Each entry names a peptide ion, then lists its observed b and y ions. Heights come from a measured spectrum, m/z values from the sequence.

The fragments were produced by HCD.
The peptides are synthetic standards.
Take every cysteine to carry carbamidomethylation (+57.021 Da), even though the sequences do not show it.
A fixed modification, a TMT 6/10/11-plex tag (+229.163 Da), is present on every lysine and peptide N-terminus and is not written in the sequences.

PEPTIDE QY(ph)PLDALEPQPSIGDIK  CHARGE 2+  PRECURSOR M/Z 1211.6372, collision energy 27
```
358.229|180 = b1
376.276|400 = y1
489.360|730 = y2
601.258|370 = b2
604.387|70 = y3
661.408|300 = y4
774.492|60 = y5
811.395|60 = b4
926.422|890 = b5
958.577|500 = y7
997.459|90 = b6
1110.543|220 = b7
1183.688|1000 = y9
1239.586|870 = b8
1312.731|140 = y10
1464.697|230 = b10
1496.852|350 = y12
1822.016|60 = y15
1933.915|80 = b15
```

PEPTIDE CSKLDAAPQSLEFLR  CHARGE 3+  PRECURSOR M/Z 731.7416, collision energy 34
```
175.119|160 = y1
288.203|20 = y2
390.201|50 = b1
417.749|70 = b3++
435.271|90 = y3
474.291|60 = b4++
477.233|20 = b2
495.274|50 = y8++
531.805|1000 = b5++
564.314|20 = y4
567.323|230 = b6++
602.842|430 = b7++
651.368|20 = b8++
677.398|20 = y5
715.397|90 = b9++
758.913|110 = b10++
764.430|60 = y6
815.455|40 = b11++
858.996|10 = y13++
879.977|130 = b12++
892.489|20 = y7
902.512|40 = y14++
953.511|30 = b13++
989.541|180 = y8
1010.053|30 = b14++
1060.579|40 = y9
1062.602|20 = b5
1131.616|180 = y10
1133.639|20 = b6
1204.676|30 = b7
1246.643|20 = y11
1359.727|10 = y12
```

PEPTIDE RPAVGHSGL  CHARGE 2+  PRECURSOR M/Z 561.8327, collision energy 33
```
132.102|50 = y1
189.123|70 = y2
276.155|90 = y3
355.729|100 = b5++
386.271|340 = b1
413.214|120 = y4
424.259|1000 = b6++
467.775|870 = b7++
470.236|80 = y5
496.285|560 = b8++
569.304|60 = y6
653.430|120 = b4
710.451|200 = b5
737.394|150 = y8
847.510|160 = b6
```

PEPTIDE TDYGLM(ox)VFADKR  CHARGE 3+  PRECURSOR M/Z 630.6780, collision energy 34
```
175.119|116 = y1
266.692|1000 = y2++
324.206|29 = y3++
331.218|43 = b1
433.258|29 = y5++
446.245|188 = b2
482.793|43 = y6++
532.377|87 = y2
647.404|29 = y3
666.330|116 = b4
718.441|29 = y4
722.895|58 = y10++
779.414|116 = b5
780.408|58 = y11++
858.458|29 = b11++
865.509|29 = y5
926.449|29 = b6
964.578|14 = y6
1358.650|29 = b10
```

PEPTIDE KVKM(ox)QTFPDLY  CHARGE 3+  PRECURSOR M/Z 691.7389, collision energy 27
```
182.081|333 = y1
294.218|30 = b1++
295.165|212 = y2
343.752|30 = b2++
507.245|545 = y4
522.381|61 = b3++
595.899|30 = b4++
654.313|91 = y5
659.928|91 = b5++
710.452|273 = b6++
783.986|1000 = b7++
890.026|424 = b9++
946.568|212 = b10++
```

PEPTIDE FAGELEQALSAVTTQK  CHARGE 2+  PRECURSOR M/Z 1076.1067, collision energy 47
```
376.276|370 = y1
377.239|700 = b1
448.276|360 = b2
504.334|160 = y2
505.297|340 = b3
605.382|130 = y3
634.340|1000 = b4
706.430|130 = y4
747.424|350 = b5
805.498|30 = y5
876.466|350 = b6
963.567|30 = y7
1004.525|240 = b7
1075.562|120 = b8
1188.646|30 = b9
1275.678|10 = b10
```

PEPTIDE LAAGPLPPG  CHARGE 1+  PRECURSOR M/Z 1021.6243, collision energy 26
```
270.145|130 = y3
343.254|50 = b1
414.291|70 = b2
485.328|150 = b3
537.303|20 = y6
542.350|150 = b4
608.340|10 = y7
639.403|40 = b5
679.377|30 = y8
752.487|1000 = b6
849.540|40 = b7
```

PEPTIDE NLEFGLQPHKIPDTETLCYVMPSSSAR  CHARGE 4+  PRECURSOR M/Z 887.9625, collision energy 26
```
604.305|1000 = y6
735.345|500 = y7
851.458|500 = b18+++
905.812|500 = b19+++
938.835|1000 = b20+++
```

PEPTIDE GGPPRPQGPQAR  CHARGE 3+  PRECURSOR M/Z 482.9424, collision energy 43
```
175.119|440 = y1
236.137|20 = y4++
246.156|60 = y2
287.192|60 = b1
344.213|1000 = b2
347.714|160 = b5++
374.215|30 = y3
377.204|60 = y7++
396.240|10 = b6++
441.266|110 = b3
455.254|20 = y8++
460.269|80 = b7++
471.267|120 = y4
488.780|500 = b8++
503.781|20 = y9++
528.289|310 = y5
552.307|60 = y10++
580.818|40 = y11++
601.336|210 = b10++
636.854|110 = b11++
656.347|110 = y6
694.420|20 = b5
753.400|570 = y7
```